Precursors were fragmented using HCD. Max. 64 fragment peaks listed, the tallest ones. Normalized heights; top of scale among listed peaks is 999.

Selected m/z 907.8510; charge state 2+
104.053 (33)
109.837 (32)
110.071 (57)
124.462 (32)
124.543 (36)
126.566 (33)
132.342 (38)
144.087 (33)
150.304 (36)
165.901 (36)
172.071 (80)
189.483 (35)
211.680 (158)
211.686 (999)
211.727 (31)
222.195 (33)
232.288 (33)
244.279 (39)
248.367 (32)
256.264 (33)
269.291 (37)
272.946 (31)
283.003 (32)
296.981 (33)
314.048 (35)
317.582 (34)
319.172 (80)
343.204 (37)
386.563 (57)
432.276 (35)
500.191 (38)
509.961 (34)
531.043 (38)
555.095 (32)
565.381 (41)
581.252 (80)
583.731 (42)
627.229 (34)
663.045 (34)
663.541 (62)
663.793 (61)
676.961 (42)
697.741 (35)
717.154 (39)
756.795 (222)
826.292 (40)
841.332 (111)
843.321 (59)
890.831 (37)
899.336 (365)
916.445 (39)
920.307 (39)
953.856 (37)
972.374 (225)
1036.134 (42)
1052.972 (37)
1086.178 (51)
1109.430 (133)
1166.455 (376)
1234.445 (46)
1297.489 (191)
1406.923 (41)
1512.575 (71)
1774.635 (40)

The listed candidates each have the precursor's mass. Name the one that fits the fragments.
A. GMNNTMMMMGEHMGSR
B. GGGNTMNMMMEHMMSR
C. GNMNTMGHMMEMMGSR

C.

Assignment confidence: confident
Peak assignments: 104.053 is imm(M), 110.071 is imm(H), 172.071 is b2, 319.172 is y3, 500.191 is b5-18, 581.252 is y5, 583.731 is y10^2, 756.795 is y13^2, 826.292 is b8-17, 841.332 is y7, 843.321 is b8, 899.336 is precursor-17^2, 972.374 is y8, 1109.430 is y9, 1166.455 is y10, 1234.445 is b11, 1297.489 is y11, 1512.575 is y13